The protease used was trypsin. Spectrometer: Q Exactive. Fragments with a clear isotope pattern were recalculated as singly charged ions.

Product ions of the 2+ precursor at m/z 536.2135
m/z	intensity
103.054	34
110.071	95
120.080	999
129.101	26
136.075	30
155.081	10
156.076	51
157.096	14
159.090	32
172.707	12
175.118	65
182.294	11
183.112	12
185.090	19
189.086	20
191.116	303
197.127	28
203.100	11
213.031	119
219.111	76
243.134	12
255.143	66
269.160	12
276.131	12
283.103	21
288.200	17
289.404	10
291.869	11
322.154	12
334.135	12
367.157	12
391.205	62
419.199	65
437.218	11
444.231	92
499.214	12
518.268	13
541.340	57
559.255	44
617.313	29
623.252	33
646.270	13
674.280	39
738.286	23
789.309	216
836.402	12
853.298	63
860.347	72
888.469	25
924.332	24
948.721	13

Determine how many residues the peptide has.
Residues: 8.

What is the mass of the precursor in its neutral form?
1070.412 Da, found by subtracting 1.00728 from the m/z and multiplying the difference by 2.

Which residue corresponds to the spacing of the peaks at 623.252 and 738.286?
Gap of 115.034 observed, consistent with residue mass 115.027 for aspartate (D).

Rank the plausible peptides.
FADDDWM[+15.9949]R
P(correct): 98%

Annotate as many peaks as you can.
y1 = 175.118 | y2 = 322.154 | y4 = 623.252 | y5 = 738.286 | y6 = 853.298 | y7 = 924.332 | b2 = 219.111 | b3 = 334.135 | y3-CH4SO = 444.231 | y4-CH4SO = 559.255 | y5-CH4SO = 674.280 | y6-CH4SO = 789.309 | y7-CH4SO = 860.347 | a2 = 191.116 | imm. F = 120.080 | imm. W = 159.090

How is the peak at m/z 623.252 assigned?
mz=623.252; ion=y4; description=the last 4 residues (DWMR), charge 1+

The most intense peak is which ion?
You are looking at imm. F at m/z 120.080, which corresponds to the immonium ion of phenylalanine.

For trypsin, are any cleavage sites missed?
Count: 0.